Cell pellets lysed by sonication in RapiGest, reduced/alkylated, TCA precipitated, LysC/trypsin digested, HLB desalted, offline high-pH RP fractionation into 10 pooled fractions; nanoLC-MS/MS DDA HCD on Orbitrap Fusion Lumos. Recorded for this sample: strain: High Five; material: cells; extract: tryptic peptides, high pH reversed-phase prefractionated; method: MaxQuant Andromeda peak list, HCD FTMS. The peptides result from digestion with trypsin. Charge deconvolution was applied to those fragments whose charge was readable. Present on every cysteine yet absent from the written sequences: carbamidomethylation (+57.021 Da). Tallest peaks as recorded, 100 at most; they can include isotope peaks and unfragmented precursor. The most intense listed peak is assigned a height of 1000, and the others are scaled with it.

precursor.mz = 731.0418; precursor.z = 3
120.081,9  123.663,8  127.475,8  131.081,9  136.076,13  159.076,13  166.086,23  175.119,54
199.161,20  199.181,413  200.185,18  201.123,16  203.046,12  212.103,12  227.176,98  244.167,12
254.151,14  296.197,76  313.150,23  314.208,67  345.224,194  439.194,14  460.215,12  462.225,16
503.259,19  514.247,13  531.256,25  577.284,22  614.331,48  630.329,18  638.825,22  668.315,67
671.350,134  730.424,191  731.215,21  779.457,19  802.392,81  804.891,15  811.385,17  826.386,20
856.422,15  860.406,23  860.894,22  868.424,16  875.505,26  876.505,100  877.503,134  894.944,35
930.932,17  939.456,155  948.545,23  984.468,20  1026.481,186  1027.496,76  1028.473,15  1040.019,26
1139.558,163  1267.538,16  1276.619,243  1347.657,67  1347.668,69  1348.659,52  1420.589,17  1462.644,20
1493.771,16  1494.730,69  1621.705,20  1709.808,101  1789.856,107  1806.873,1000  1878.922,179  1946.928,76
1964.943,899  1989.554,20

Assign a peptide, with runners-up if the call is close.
{"LISAPTNFAHLSHMGPGDGIR": "99%"}

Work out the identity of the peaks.
F immonium 120.081, int SA-CO 131.081, int SA 159.076, y1 175.119, a2 199.181, a2 isotope 200.185, int IS 201.123, int GPG 212.103, b2 227.176, b3-H2O 296.197, int PTN 313.150, b3 314.208, y3 345.224, int PTNFA 531.256, y6 614.331, y12 2+ 638.825, int PTNFAH 668.315, y7 671.350, y8 802.392, y15 2+ 804.891, y17-H2O 2+ 894.944, y18-NH3 2+ 930.932, y9 939.456, y10 1026.481, y11 1139.558, y12 1276.619, y13 1347.657, y13 isotope 1348.659, y14 1494.730, y16 1709.808, y17-NH3 1789.856, y17 1806.873, y19-H2O 1946.928, y19 1964.943

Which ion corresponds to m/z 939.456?
Assignment for m/z 939.456: y9, i.e. the last 9 residues (HMGPGDGIR), charge 1+.

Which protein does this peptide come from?
non-specific serine/threonine protein kinase (LOC118276640, A0A9R0DZ51, Spodoptera frugiperda), residues 1684 to 1704; it is shared, with other genes numbering 2.

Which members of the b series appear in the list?
b2 and b3.

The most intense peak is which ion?
The ion at m/z 1806.873 is y17, corresponding to the last 17 residues (PTNFAHLSHMGPGDGIR), charge 1+.